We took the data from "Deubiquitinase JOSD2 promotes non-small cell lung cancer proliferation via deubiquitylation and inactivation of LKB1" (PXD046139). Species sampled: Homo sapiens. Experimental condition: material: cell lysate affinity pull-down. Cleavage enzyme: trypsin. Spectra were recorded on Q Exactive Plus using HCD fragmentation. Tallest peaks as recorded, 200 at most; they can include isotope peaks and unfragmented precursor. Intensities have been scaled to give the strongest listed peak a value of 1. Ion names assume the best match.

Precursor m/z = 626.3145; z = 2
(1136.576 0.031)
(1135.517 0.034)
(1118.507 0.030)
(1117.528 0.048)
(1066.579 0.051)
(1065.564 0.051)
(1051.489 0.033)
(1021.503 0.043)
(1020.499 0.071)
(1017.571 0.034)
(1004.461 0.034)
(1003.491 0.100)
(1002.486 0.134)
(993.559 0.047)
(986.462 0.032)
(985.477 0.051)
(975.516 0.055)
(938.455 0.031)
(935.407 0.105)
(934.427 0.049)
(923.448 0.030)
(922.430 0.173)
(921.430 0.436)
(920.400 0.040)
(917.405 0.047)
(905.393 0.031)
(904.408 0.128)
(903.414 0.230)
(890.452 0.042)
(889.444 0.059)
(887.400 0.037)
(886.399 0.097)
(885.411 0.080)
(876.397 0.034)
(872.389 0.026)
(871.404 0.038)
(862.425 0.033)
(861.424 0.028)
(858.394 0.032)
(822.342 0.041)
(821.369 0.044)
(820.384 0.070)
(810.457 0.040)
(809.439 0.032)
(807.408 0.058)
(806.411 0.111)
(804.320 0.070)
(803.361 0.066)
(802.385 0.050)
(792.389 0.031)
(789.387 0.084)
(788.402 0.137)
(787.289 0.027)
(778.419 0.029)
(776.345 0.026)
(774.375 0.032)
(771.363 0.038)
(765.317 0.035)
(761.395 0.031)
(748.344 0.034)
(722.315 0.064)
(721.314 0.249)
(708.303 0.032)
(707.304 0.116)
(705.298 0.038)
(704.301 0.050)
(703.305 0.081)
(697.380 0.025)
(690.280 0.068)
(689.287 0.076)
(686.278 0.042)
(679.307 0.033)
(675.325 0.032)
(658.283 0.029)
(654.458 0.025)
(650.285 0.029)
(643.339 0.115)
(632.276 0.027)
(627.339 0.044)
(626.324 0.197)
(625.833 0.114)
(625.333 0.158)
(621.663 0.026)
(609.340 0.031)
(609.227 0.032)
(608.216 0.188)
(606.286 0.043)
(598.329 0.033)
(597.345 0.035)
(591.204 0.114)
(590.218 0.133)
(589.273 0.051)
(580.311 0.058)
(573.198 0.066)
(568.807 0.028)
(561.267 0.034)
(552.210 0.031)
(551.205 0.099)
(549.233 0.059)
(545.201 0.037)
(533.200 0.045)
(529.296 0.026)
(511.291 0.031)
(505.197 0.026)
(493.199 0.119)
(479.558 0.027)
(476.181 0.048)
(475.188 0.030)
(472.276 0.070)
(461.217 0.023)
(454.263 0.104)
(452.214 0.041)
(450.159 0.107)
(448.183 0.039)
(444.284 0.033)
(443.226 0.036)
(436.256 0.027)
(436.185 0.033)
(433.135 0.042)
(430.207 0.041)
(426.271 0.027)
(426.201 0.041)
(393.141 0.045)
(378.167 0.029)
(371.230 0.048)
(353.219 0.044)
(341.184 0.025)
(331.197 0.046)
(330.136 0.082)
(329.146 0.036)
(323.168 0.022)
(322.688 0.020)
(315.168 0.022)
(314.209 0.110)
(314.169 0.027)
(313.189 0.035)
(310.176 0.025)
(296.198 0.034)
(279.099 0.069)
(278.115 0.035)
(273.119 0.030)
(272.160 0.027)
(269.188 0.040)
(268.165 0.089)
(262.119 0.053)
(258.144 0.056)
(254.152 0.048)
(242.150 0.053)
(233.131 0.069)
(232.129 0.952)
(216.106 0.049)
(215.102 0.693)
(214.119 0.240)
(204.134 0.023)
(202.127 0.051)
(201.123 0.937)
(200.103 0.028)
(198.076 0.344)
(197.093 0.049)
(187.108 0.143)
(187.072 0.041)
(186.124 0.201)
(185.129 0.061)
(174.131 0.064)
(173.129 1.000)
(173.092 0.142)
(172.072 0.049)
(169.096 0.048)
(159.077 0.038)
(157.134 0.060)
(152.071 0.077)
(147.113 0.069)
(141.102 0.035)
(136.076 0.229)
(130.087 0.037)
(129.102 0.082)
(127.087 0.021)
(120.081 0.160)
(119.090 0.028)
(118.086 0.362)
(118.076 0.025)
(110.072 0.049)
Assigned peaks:
118.086	y1
119.090	y1 isotope
136.076	Imm-Y
159.077	int. GT
172.072	int. GN
173.129	a2
174.131	a2 isotope
201.123	b2
202.127	b2 isotope
214.119	y2-H2O
215.102	y2-NH3
216.106	y2-NH3 isotope
232.129	y2
233.131	y2 isotope
254.152	int. LGT-H2O
272.160	int. LGT
273.119	int. TGN
278.115	int. NY
279.099	int. YD
296.198	b3-H2O
313.189	y3-H2O
314.169	y3-NH3
314.209	b3
329.146	int. DVN
331.197	y3
353.219	b4-H2O
371.230	b4
378.167	int. YDV
393.141	int. NYD
436.185	int. TGNY
444.284	a5
450.159	int. GNYD
454.263	b5-H2O
472.276	b5
511.291	b6-H2O
529.296	b6
643.339	b7
806.411	b8
807.408	b8 isotope
903.414	b9-H2O
921.430	b9
922.430	b9 isotope
1002.486	b10-H2O
1003.491	b10-H2O isotope
1020.499	b10
1021.503	b10 isotope
Call: SLLGTGNYDVNV [high, 99%]
Modifications: none
From protein: Josephin-2 (JOSD2, Q8TAC2)
Protein positions: 61-72
Peptide ends: one end was not made by the enzyme
Residues whose order the peaks leave open: S1-L2